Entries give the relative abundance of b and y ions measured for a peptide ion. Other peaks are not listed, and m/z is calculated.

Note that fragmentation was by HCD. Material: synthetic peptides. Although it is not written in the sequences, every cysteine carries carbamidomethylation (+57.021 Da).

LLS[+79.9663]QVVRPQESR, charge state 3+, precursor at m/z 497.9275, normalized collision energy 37
175.119 679 y1
227.175 180 b2
262.151 999 y2
308.656 50 y5 2+
386.707 200 y6 2+
436.241 529 y7 2+
485.775 509 y8 2+
549.804 669 y9 2+
616.305 639 y5

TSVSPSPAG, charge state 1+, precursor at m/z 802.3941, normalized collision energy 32
189.087 50 b2
244.129 999 y3
288.155 40 b3
331.161 140 y4
375.187 140 b4
428.214 410 y5
472.240 30 b5
515.246 170 y6
559.272 50 b6

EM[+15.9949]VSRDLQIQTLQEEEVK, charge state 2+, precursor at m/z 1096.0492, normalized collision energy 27
246.181 999 y2
1088.541 999 b9
1216.599 500 b10
1430.731 500 b12